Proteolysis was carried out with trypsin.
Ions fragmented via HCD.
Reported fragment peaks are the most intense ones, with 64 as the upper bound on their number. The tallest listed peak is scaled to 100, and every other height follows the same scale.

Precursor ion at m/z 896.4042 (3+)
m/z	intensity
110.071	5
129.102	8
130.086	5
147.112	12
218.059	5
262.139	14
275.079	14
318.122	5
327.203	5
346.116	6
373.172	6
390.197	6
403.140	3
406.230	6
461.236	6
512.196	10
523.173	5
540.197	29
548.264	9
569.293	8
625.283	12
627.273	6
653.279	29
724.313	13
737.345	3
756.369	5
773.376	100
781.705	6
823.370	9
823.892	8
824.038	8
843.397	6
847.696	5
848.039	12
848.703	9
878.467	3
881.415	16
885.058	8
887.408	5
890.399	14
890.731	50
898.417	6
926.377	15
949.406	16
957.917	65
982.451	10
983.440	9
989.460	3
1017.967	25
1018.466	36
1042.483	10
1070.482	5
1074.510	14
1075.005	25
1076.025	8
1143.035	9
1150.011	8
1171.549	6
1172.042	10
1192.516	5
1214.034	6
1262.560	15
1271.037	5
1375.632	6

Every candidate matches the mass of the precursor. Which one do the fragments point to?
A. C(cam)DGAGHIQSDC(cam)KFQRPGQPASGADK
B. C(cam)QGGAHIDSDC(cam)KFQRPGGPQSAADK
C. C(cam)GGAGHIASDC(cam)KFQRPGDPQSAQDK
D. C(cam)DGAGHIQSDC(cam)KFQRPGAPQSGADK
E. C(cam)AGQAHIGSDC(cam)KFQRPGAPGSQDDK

C(cam)GGAGHIASDC(cam)KFQRPGDPQSAQDK, listed as C.

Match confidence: 99%
Peaks accounted for:
147.112,y(1) +K
262.139,y(2) +D
390.197,y(3) +Q
461.236,y(4) +A
548.264,y(5) +S
773.376,y(7) +PQ
1042.483,y(10) +PGD
737.345,y(13)^2+ +FQR
881.415,y(15)^2+ +C(cam)K
982.451,y(17)^2+ +SD
1017.967,y(18)^2+ +A
1074.510,y(19)^2+ +I
1143.035,y(20)^2+ +H
1171.549,y(21)^2+ +G
218.059,b(2) +C(cam)G
275.079,b(3) +G
346.116,b(4) +A
403.140,b(5) +G
540.197,b(6) +H
653.279,b(7) +I
724.313,b(8) +A
926.377,b(10) +SD
823.370,b(15)^2+
957.917,b(18)^2+ +PGD
1070.482,b(20)^2+ +PQ
1271.037,b(24)^2+
129.102,y(1)-H2O
130.086,y(1)-NH3
373.172,y(3)-NH3
949.406,b(18)-NH3^2+
318.122,a(4)
625.283,a(7)
890.399,prec-H2O^3+
890.731,prec-NH3^3+
627.273,internal PQSAQD
110.071,immonium H
1018.466,y(18)^2+ iso1
1075.005,y(19)^2+ iso1
1172.042,y(21)^2+ iso1